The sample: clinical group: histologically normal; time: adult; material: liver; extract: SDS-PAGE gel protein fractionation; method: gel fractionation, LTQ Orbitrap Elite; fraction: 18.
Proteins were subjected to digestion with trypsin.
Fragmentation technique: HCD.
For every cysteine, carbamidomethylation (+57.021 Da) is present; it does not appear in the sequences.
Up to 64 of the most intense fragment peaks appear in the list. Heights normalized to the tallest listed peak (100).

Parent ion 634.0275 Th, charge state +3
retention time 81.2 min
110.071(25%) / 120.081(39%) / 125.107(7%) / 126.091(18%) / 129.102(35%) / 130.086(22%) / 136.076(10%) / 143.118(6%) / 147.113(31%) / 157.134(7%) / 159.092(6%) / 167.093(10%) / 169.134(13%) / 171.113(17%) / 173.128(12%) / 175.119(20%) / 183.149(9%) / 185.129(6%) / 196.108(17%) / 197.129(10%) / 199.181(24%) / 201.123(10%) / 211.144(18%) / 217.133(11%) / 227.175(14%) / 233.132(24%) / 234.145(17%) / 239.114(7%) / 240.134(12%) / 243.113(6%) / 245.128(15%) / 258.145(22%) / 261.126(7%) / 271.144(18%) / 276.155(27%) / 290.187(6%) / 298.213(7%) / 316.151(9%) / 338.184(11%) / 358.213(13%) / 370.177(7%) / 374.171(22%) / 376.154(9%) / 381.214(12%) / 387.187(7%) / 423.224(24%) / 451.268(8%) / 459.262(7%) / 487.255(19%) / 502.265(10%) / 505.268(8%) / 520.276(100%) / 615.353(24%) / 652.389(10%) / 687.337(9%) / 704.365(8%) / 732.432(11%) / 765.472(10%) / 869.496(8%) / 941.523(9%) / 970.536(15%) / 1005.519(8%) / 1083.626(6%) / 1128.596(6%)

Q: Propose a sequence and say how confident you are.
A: (+42.01)-KFSLDALITHVLPFEK, probability 99%

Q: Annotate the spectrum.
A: y(4) 520.276 | imm. F 120.081 | y(1)-H2O 129.102 | y(1) 147.113 | y(2) 276.155 | imm. H 110.071 | internal-LI-CO 199.181 | y(3) 423.224 | y(5)-H2O 615.353 | internal-PFE 374.171 | y(1)-NH3 130.086 | y(2)-H2O 258.145 | internal-LPFE 487.255 | internal-LP 211.144 | b(1) 171.113 | internal-PF 245.128 | y(8) 970.536 | internal-LI 227.175 | internal-LPF 358.213 | internal-SL-CO 173.128 | internal-PF-CO 217.133 | y(6) 732.432 | internal-THV 338.184 | internal-SL 201.123 | y(4)-H2O 502.265 | internal-LP-CO 183.149 | internal-SLD 316.151 | b(6)-NH3 687.337 | y(7) 869.496 | internal-ITHV 451.268 | b(6) 704.365 | internal-SLDA 387.187 | internal-ALI 298.213 | internal-AL-CO 157.134 | internal-TH 239.114 | y(9) 1083.626 | a(2) 290.187 | a(1) 143.118 | internal-AL 185.129

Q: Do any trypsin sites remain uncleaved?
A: 1, C-terminal to K1.